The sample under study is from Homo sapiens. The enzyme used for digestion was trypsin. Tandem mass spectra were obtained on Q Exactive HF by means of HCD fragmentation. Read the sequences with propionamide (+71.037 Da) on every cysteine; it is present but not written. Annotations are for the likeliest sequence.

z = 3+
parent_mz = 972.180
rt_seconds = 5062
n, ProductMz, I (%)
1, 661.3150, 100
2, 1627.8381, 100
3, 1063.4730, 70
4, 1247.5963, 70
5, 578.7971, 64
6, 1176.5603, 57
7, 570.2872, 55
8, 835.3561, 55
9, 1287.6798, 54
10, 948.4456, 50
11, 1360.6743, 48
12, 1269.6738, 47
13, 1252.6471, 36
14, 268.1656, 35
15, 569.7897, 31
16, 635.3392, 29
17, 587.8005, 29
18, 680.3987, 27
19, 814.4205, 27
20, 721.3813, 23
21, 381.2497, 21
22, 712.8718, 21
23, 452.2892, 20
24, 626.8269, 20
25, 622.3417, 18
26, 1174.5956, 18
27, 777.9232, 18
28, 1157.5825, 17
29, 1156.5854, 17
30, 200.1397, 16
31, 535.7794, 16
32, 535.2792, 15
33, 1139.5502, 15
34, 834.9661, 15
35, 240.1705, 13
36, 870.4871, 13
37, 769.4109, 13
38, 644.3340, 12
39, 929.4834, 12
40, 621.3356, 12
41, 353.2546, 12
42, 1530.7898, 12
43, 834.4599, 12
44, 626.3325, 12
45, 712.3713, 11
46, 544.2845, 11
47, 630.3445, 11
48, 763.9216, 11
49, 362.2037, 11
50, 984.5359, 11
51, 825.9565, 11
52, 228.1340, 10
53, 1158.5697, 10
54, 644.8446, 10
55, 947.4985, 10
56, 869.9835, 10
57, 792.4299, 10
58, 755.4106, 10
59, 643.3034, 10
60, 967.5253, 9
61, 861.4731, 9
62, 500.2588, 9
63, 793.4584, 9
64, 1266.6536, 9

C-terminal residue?
K = lysine.

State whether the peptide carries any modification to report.
The answer is no.

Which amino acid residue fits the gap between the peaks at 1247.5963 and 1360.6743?
The match is leucine or isoleucine (L/I): gap 113.0780, residue mass 113.0841.

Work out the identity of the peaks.
y3 (362.2037), y6 (661.3150), y7 (835.3561), y8 (948.4456), y9 (1063.4730), y10 (1176.5603), y11 (1247.5963), y12 (1360.6743), y14 (1530.7898), y15 (1627.8381), y15 2+ (814.4205), y27 3+ (929.4834), b2 (228.1340), b8 (792.4299), b11 2+ (544.2845), b12 (1174.5956), b12 2+ (587.8005), b13 (1287.6798), b15 2+ (721.3813), b16 2+ (777.9232), b17 2+ (834.4599), b18 2+ (869.9835), y6-H2O (643.3034), b10-NH3 2+ (500.2588), b11-H2O 2+ (535.2792), b11-NH3 2+ (535.7794), b12-H2O (1156.5854), b12-NH3 (1157.5825), b12-H2O 2+ (578.7971), b13-H2O (1269.6738), b13-H2O 2+ (635.3392), b15-H2O 2+ (712.3713), b15-NH3 2+ (712.8718), b16-NH3 2+ (769.4109), b17-NH3 2+ (825.9565), b18-NH3 2+ (861.4731), a2 (200.1397), int. IPG (268.1656), int. IPGI (381.2497), int. PGILA (452.2892), b17 2+ M+1 (834.9661), b18 2+ M+1 (870.4871)

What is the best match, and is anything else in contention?
* QVASHVGLHSASIPGILALDLCPSDTNK | near certain